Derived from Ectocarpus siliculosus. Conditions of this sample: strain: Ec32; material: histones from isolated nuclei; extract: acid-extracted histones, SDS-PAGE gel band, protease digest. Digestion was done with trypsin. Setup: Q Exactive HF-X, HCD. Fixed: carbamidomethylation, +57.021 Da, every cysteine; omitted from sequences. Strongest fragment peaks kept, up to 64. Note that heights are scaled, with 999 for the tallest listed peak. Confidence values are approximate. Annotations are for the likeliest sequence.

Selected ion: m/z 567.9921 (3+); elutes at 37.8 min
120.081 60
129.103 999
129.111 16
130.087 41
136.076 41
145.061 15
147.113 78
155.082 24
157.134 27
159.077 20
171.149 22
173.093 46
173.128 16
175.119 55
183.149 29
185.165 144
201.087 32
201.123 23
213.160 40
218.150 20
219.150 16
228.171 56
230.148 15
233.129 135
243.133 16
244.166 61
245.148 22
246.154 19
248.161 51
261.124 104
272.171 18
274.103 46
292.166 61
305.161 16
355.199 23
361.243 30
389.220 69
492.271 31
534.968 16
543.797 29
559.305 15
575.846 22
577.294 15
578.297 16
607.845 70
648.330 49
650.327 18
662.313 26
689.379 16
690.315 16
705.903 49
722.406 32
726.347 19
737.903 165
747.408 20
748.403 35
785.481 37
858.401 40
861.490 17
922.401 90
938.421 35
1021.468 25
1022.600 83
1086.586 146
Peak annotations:
- y1-H2O, 129.103
- y1-NH3, 130.087
- immonium Y, 136.076
- y1, 147.113
- b2, 228.171
- y2-H2O, 230.148
- y2, 248.161
- y3, 361.243
- internal KPY, 389.220
- y13 3+, 492.271
- y14 3+, 534.968
- y10 2+, 543.797
- y11-CH4SO 2+, 575.846
- y11 2+, 607.845
- y12 2+, 689.379
- y13-CH4SO 2+, 705.903
- y13 2+, 737.903
- y7, 785.481
- y10, 1086.586
Peptide: VKPYKPGM[Oxidation]PDIVLTK (99%)
PTMs: oxidation on M8
Theoretical neutral mass: 1700.9535 Da
Precursor error: +0.6 ppm
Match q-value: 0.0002
Protein: Coenzyme Q-binding protein COQ10 START domain-containing protein (Esi_0078_0002, D8LT21)
Order taken from the database: P6-M8, P9-V12